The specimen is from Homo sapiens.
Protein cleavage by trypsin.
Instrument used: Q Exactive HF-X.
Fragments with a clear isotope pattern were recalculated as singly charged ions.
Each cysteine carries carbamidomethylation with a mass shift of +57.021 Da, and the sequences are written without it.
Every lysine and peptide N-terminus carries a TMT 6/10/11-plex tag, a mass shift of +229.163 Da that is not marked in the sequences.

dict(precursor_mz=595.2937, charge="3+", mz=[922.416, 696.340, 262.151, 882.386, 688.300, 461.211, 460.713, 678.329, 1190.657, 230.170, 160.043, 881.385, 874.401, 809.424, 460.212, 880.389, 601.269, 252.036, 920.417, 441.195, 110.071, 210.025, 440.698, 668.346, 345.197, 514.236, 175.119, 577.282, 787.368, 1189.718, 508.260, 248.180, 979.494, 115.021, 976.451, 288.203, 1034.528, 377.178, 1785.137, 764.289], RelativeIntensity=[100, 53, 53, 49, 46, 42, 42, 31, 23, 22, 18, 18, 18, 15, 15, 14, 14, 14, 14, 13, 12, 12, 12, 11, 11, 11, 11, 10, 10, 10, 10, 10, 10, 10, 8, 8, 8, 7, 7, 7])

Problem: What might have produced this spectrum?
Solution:
1) DYSTLTSVSSHDSR	firm, 99%

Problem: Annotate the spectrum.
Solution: 175.119 is y1 | 262.151 is y2 | 377.178 is y3 | 514.236 is y4 | 601.269 is y5 | 688.300 is y6 | 787.368 is y7 | 874.401 is y8 | 345.197 is b1 | 508.260 is b2 | 696.340 is b4 | 809.424 is b5 | 577.282 is b3-H2O | 678.329 is b4-H2O | 979.494 is b7-H2O | 668.346 is a4 | 110.071 is imm H | 230.170 is whole tag

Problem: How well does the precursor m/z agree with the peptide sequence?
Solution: Since the calculated m/z is 595.2935, the error works out to +0.3 ppm.

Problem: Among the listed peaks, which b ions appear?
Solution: b1, b2, b4 and b5.

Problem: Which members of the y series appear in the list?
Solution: y1, y2, y3, y4, y5, y6, y7 and y8.